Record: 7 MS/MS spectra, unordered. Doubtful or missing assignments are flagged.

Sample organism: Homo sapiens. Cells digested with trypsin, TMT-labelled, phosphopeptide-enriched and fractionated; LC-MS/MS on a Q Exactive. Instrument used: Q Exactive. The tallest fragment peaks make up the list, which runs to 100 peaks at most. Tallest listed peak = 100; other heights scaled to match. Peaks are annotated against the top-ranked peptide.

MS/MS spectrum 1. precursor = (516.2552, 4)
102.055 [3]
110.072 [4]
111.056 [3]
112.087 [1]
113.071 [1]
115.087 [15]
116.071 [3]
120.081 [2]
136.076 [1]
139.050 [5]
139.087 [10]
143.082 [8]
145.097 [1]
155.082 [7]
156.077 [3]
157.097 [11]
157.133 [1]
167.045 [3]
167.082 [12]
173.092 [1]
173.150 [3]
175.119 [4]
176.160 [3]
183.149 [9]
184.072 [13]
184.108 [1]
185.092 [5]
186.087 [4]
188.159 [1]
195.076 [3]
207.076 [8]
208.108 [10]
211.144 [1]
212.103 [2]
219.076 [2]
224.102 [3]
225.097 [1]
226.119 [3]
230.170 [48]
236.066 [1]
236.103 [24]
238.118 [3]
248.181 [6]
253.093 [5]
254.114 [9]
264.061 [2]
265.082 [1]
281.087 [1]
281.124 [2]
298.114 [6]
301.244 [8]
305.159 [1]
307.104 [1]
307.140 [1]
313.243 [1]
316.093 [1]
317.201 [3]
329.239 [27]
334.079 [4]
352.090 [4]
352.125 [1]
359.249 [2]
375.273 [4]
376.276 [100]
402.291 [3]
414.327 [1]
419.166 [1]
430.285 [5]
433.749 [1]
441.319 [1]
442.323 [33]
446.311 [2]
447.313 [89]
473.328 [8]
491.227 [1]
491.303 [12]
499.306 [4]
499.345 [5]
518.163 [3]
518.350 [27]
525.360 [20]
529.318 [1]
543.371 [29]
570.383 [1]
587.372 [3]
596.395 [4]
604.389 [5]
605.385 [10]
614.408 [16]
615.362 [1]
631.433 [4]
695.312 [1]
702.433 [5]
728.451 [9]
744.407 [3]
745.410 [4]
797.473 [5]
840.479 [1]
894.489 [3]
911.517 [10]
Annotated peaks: 376.276 y1 +K[+229.1629], 447.313 y2 +A, 518.350 y3 +A, 605.385 y4 +S, 702.433 y5 +P, 329.239 b1 +[+229.1629]-V, 442.323 b2 +L, 543.371 b3 +T, 614.408 b4 +A, 728.451 b5 +N, 359.249 y1-17, 430.285 y2-17, 587.372 y4-18, 525.360 b3-18, 596.395 b4-18, 797.473 b6-98, 911.517 b7-98, 301.244 a1, 414.327 a2, 115.087 internal AA-28, 143.082 internal AA, 145.097 internal TA-28, 155.082 internal TA-18, 157.097 internal PS-28, 167.082 internal PS-18, 173.092 internal TA, 184.108 internal NP-28, 185.092 internal PS, 186.087 internal AN, 212.103 internal NP, 334.079 internal PSS[+79.9663]-18, 352.090 internal PSS[+79.9663], 230.170 tag ion
Leading candidate: [+229.1629]-VLTANS[+79.9663]NPSS[+79.9663]PSAAK[+229.1629]
Confidence: 0.50
Other contenders: [+229.1629]-VLTANSNPS[+79.9663]S[+79.9663]PSAAK[+229.1629] (prob. 0.30); [+229.1629]-VLTANS[+79.9663]NPS[+79.9663]SPSAAK[+229.1629] (prob. 0.20)
Neutral mass: 2060.992 Da

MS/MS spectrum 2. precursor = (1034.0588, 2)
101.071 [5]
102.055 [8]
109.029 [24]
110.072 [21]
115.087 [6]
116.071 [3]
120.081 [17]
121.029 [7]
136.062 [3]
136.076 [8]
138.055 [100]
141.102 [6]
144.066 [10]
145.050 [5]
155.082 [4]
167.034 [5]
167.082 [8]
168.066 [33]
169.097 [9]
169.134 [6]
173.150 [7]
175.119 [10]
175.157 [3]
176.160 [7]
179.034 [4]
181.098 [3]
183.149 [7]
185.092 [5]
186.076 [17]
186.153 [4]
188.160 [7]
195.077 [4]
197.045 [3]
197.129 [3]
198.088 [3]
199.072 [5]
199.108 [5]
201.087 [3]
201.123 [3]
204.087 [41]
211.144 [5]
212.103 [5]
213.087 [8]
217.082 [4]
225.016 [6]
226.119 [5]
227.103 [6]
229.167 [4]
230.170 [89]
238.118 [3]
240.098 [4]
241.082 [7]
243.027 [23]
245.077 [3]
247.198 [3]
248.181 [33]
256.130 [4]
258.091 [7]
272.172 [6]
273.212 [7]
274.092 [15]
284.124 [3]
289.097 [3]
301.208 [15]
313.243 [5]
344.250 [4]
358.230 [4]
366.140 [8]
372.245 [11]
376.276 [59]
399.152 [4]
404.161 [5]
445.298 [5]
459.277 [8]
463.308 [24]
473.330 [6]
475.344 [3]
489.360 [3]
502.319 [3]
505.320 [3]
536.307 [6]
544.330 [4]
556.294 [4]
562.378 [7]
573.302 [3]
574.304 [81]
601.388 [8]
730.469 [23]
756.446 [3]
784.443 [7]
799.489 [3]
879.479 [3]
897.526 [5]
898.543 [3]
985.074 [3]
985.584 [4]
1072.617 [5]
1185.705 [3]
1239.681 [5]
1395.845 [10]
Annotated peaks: 376.276 y1 +K[+229.1629], 463.308 y2 +S, 562.378 y3 +V, 730.469 y5 +PA, 301.208 b1 +[+229.1629]-A, 372.245 b2 +A, 459.277 b3 +S, 574.304 b4 +D, 784.443 b6 +PL, 897.526 b7 +L, 445.298 y2-18, 799.489 y6-98, 985.584 y8-98, 1072.617 y9-98, 1185.705 y10-98, 1395.845 y12-98, 556.294 b4-18, 1239.681 b11-98, 273.212 a1, 344.250 a2, 756.446 a6, 985.074 parent-98(2+), 230.170 tag ion, 898.543 b7 isotope
Leading candidate: [+229.1629]-AASDPLLSSVS[+79.9663]PAVSK[+229.1629]
Confidence: 0.85
Other contenders: [+229.1629]-AASDPLLSS[+79.9663]VSPAVSK[+229.1629] (prob. 0.10)
Theoretical neutral mass: 2066.1066 Da | Precursor mass error: -1.7 ppm | Matched intensity: 37% | Neutral mass: 2066.103 Da | Residues whose order the peaks leave open: P5-L6, S8-S11, P12-A13

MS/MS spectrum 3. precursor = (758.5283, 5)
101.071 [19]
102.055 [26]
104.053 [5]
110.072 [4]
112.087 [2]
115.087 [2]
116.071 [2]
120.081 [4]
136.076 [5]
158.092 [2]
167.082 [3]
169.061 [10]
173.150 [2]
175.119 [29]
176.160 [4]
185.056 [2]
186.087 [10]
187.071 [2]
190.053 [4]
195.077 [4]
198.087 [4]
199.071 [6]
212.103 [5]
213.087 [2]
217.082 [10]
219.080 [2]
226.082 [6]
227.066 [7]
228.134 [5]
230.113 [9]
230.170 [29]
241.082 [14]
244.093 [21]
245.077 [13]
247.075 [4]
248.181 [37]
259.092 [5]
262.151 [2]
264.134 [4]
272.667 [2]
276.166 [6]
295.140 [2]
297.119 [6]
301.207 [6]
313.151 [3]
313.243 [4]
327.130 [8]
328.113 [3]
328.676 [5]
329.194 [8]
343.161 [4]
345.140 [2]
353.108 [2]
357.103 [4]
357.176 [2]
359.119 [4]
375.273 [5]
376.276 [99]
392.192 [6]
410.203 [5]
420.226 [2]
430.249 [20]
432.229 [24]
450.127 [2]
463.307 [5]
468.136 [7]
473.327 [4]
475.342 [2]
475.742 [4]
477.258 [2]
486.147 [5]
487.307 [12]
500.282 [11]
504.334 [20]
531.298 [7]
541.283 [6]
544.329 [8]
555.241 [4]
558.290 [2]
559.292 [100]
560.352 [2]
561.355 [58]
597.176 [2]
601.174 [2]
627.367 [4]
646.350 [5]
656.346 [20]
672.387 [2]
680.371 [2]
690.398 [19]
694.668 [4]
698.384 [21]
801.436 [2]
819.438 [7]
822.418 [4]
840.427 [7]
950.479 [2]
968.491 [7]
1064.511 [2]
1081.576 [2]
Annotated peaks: no ion series assigned
Leading candidate: unidentified
Neutral mass: 3787.605 Da

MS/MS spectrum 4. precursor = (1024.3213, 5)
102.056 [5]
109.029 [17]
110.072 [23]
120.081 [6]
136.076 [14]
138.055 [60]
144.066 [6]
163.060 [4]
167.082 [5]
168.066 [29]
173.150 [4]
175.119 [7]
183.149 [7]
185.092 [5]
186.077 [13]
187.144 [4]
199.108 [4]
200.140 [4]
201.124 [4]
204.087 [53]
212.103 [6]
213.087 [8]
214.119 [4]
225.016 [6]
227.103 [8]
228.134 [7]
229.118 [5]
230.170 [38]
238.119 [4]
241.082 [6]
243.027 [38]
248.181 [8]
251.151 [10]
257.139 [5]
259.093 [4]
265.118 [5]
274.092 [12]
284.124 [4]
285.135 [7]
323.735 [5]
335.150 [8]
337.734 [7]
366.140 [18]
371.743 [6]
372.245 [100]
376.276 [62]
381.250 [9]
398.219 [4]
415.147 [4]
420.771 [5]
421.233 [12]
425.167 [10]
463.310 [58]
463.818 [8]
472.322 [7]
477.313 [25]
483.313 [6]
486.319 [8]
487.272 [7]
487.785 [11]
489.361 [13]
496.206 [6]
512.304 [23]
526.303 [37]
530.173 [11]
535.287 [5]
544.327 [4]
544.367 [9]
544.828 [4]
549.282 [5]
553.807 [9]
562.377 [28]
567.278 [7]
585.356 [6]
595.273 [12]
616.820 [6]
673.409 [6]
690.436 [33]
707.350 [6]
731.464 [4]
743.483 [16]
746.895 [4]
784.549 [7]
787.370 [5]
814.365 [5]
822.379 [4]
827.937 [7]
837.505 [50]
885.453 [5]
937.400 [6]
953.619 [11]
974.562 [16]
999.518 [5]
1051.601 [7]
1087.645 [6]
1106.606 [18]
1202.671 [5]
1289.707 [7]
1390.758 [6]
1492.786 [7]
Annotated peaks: no ion series assigned
Leading candidate: none found
Neutral mass: 5116.570 Da

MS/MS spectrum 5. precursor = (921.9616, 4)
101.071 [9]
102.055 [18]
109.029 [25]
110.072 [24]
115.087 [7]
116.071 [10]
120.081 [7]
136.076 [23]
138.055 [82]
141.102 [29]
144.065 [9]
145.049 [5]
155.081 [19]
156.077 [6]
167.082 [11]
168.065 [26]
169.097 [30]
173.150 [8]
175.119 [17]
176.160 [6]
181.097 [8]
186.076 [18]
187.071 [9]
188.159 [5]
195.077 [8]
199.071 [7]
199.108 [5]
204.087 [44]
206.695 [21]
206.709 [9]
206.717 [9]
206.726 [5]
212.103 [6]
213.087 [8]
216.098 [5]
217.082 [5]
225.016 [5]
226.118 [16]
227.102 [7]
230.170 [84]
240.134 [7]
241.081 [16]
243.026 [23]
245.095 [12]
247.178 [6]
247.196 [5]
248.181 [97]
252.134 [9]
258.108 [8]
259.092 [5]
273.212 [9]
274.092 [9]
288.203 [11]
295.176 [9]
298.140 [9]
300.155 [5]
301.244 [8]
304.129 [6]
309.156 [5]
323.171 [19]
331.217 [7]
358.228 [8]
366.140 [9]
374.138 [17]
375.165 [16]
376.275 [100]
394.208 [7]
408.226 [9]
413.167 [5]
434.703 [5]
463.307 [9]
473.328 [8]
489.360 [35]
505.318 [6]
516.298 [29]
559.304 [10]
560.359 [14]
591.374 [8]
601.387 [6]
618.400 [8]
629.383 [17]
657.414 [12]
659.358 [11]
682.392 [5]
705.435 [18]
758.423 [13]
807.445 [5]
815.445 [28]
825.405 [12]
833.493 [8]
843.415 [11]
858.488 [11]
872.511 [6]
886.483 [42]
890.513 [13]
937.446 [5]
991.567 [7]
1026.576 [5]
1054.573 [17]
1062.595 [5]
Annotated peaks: no ion series assigned
Leading candidate: no confident match
Neutral mass: 3683.817 Da

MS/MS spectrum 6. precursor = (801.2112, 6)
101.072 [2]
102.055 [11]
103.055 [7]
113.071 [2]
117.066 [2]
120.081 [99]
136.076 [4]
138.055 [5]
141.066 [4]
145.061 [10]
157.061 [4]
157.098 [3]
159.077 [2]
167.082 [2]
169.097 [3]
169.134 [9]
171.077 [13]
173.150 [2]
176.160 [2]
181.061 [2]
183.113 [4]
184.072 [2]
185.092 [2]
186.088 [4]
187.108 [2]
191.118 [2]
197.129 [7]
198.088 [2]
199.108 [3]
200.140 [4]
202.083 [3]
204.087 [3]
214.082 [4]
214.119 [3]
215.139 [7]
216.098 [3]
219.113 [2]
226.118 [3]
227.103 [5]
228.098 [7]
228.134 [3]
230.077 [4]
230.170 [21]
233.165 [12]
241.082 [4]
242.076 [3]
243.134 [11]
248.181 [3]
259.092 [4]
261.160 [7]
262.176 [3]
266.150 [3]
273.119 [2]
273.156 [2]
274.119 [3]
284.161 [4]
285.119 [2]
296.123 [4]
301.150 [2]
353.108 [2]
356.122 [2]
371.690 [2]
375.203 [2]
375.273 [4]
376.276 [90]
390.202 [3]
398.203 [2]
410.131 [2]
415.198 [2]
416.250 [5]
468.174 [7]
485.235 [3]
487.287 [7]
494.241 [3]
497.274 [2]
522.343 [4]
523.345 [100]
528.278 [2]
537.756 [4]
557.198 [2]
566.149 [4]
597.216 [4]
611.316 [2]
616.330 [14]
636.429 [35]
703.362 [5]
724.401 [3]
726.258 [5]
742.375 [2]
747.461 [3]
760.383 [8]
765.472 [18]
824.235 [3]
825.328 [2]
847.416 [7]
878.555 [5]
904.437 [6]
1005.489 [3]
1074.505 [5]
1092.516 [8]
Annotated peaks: no ion series assigned
Leading candidate: unknown
Neutral mass: 4801.224 Da

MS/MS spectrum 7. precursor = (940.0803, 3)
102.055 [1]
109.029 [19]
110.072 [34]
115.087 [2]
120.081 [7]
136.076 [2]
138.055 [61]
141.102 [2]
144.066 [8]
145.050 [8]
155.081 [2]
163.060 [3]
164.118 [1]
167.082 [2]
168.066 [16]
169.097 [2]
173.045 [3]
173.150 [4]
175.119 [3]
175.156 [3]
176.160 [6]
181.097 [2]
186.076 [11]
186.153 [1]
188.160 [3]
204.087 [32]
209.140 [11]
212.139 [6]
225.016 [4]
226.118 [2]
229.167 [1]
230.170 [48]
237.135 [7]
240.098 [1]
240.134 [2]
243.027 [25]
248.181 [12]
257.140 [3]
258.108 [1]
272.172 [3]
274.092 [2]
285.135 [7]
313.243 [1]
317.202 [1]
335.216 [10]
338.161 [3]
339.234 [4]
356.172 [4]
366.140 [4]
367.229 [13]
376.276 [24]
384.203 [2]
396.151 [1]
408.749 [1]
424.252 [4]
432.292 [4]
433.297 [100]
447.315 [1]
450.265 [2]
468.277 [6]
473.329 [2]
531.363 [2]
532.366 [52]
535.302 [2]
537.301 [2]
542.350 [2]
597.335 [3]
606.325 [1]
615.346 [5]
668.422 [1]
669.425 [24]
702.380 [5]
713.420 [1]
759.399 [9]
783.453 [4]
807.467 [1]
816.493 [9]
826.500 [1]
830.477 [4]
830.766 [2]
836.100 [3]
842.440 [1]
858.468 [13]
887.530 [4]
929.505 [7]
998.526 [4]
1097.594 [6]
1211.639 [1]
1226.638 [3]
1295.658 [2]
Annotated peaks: 376.276 y1 +K[+229.1629], 433.297 y2 +G, 532.366 y3 +V, 669.425 y4 +H, 335.216 y4(2+), 816.493 y5 +F, 408.749 y5(2+), 887.530 y6 +A, 537.301 y8(2+) +GE, 367.229 b1 +[+229.1629]-H, 468.277 b2 +T, 615.346 b3 +F, 702.380 b4 +S, 759.399 b5 +G, 858.468 b6 +V, 929.505 b7 +A, 450.265 b2-18, 597.335 b3-18, 998.526 b8-98, 1097.594 b9-98, 1226.638 b10-98, 339.234 a1, 830.477 a6, 209.140 internal HV-28, 237.135 internal HV, 240.098 internal GEA-18, 257.140 internal FH-28, 258.108 internal GEA, 285.135 internal FH, 356.172 internal AFH, 384.203 internal FHV, 102.055 imm(E), 110.072 imm(H), 120.081 imm(F), 230.170 tag ion
Leading candidate: [+229.1629]-HTFSGVAS[+79.9663]VES[+79.9663]S[+79.9663]SGEAFHVGK[+229.1629]
Confidence: 0.35
Other contenders: [+229.1629]-HTFSGVAS[+79.9663]VES[+79.9663]SS[+79.9663]GEAFHVGK[+229.1629] (prob. 0.30); [+229.1629]-HTFSGVAS[+79.9663]VESS[+79.9663]S[+79.9663]GEAFHVGK[+229.1629] (prob. 0.30)
Neutral mass: 2817.219 Da